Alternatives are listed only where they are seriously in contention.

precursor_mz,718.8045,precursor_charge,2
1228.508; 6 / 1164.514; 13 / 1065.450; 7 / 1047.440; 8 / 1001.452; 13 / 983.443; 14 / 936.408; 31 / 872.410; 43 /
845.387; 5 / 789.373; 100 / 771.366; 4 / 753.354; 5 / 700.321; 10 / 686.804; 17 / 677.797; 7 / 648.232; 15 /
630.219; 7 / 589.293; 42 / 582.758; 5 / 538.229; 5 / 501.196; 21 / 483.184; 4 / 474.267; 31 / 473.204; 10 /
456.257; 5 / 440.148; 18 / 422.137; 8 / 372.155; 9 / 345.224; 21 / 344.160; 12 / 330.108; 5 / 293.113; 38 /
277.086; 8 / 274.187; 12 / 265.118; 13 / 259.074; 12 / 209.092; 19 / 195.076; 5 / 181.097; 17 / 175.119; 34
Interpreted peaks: {"175.12": "y_1+", "181.10": "a_2+", "209.09": "b_2+", "259.07": "int EM(+15.99)-H2O", "265.12": "int YE-CO", "274.19": "y_2+", "277.09": "int EM(+15.99)", "293.11": "int YE", "344.16": "a_3+", "345.22": "y_3+", "372.16": "b_3+", "422.14": "int YEM(+15.99)-H2O", "440.15": "int YEM(+15.99)", "456.26": "y_4-H2O+", "473.20": "a_4+", "474.27": "y_4+", "483.18": "b_4-H2O+", "501.20": "b_4+", "589.29": "y_5+", "630.22": "b_5-H2O+", "648.23": "b_5+", "686.80": "prec-CH4SO++", "700.32": "y_6-H2O+", "771.37": "y_7-H2O+", "789.37": "y_7+", "872.41": "y_8-CH4SO+", "936.41": "y_8+", "1001.45": "y_9-CH4SO+", "1047.44": "y_9-H2O+", "1065.45": "y_9+", "1164.51": "y_10-CH4SO+", "1228.51": "y_10+"}
Peptide candidates:
1. (-17.03)-QPYEM(+15.99)AEDEAVR	0.99
Mods: cyclisation to pyroglutamate on the N-terminus and oxidation on M5
Theoretical neutral mass: 1435.5926 Da
Mass error: +1.3 ppm
Explained intensity: 92%
From protein: Uncharacterized protein (CHLRE_05g248100v5, A0A2K3DS08)
Stretches of unproven order: Q1-P2, A6-E7

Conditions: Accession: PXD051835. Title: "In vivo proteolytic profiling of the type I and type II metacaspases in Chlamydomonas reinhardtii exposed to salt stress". organism=Chlamydomonas reinhardtii. The study maps in vivo protease substrates of the two metacaspases (type I and type II) of the green alga Chlamydomonas reinhardtii under standard conditions and salt stress. Wild type and each metacaspase mutant were differentially labelled at protein N-termini, mixed 1:1, and N-terminal peptides enriched, giving four mixed samples (two mutants by two conditions). Cell lysis, protein N-termini and lysines butyrylated with light (wild type) or heavy 13C4 (mutant) NHS-butyrate, 1:1 mixing, ArgC-like trypsin digestion, SCX N-terminal peptide enrichment, methionine oxidation; nanoLC C18, Q Exactive HF DDA top-8. Experimental condition: material: cells; extract: N-terminal peptides enriched by strong cation exchange; mix: wild type (light label) and metacaspase mutant (heavy label). Proteins were subjected to digestion with trypsin. Peptides were fragmented with HCD and the spectra were recorded on Q Exactive HF.